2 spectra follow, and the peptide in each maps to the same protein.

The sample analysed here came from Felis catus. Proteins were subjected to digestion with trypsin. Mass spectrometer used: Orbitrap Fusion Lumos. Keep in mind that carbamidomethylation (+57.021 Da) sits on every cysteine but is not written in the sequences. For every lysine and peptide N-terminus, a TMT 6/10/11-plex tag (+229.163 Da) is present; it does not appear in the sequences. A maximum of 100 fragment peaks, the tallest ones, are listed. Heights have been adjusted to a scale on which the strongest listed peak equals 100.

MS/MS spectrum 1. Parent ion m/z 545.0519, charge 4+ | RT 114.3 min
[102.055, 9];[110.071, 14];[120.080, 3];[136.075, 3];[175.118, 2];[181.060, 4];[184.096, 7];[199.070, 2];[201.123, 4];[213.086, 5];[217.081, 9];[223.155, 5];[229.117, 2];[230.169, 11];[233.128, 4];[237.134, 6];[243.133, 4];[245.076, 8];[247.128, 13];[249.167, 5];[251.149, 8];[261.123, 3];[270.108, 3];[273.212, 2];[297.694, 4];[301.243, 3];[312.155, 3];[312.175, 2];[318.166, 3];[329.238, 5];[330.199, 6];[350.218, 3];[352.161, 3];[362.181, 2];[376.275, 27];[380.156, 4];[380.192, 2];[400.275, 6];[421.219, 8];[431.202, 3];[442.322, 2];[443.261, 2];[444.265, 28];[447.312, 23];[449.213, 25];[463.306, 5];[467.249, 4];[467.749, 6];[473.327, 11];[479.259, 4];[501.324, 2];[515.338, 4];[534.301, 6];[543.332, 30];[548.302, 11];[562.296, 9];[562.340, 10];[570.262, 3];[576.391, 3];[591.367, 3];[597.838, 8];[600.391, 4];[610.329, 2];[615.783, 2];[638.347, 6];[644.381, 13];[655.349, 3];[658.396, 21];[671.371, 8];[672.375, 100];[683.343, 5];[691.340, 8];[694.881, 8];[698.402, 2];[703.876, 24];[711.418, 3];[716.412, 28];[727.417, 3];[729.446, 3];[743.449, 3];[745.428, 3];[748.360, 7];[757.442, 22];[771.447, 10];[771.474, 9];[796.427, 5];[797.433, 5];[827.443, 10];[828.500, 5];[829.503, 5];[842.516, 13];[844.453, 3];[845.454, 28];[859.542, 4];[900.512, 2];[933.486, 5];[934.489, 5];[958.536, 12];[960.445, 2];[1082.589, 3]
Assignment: VDVEVPDVHIEGPDAK
Confidence: 0.99
Could also be: none
Labelled peaks:
102.055 → imm E
110.071 → imm H
201.123 → internal VE-CO
213.086 → internal PD
223.155 → internal HI-CO
229.117 → internal VE
230.169 → cleaved tag
237.134 → internal VH
243.133 → internal IE
251.149 → internal HI
270.108 → internal GPD
301.243 → a1
312.155 → internal VPD
329.238 → b1
330.199 → y4²⁺
350.218 → internal VHI
352.161 → internal DVH
362.181 → internal HIE-H2O
376.275 → y1
380.192 → internal HIE
444.265 → b2
447.312 → y2
449.213 → internal PDVH
479.259 → internal VHIE
515.338 → a3
543.332 → b3
548.302 → y8²⁺
562.296 → internal PDVHI
562.340 → y3
597.838 → y9²⁺
610.329 → b9²⁺
644.381 → a4
655.349 → y10²⁺
672.375 → b4
691.340 → internal PDVHIE
698.402 → y5-H2O
703.876 → y11²⁺
716.412 → y5
743.449 → a5
771.447 → b5
827.443 → y6-H2O
845.454 → y6
958.536 → y7
1082.589 → b8

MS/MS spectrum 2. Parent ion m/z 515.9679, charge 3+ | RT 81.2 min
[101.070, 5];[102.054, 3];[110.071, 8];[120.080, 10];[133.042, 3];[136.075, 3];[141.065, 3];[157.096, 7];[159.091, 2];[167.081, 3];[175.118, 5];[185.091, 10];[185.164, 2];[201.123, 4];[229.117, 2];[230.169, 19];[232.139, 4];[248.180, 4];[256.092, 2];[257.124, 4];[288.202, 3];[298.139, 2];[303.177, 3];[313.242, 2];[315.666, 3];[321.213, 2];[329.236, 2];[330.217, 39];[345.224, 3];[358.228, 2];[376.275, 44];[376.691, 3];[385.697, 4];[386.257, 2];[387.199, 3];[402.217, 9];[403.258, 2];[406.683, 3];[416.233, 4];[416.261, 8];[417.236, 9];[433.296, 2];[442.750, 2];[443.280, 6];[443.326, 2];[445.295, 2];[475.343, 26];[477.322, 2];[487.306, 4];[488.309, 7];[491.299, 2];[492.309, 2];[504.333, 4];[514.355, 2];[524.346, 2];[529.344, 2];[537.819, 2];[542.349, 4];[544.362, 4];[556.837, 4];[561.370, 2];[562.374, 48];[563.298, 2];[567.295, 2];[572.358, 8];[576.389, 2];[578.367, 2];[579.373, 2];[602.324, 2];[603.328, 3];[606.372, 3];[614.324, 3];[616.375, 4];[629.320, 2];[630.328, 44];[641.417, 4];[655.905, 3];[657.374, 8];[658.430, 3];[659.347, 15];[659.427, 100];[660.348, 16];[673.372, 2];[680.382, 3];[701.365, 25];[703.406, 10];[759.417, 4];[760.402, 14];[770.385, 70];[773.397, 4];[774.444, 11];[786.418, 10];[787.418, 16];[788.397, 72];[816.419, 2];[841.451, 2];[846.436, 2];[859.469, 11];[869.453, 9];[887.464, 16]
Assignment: GDLDASVPSVK
Confidence: 0.99
Could also be: none
Labelled peaks:
157.096 → internal PS-CO
167.081 → internal PS-H2O
185.091 → internal PS
201.123 → internal DL-CO
229.117 → internal DL
230.169 → cleaved tag
321.213 → y4-H2O²⁺
330.217 → y4²⁺
376.275 → y1
402.217 → b2
475.343 → y2
487.306 → a3
544.362 → y3-H2O
562.374 → y3
630.328 → b4
641.417 → y4-H2O
659.427 → y4
673.372 → a5
701.365 → b5
760.402 → a6
770.385 → b6-H2O
788.397 → b6
859.469 → a7
869.453 → b7-H2O
887.464 → b7

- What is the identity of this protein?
  AHNAK nucleoprotein (AHNAK, A0ABI8ARF9).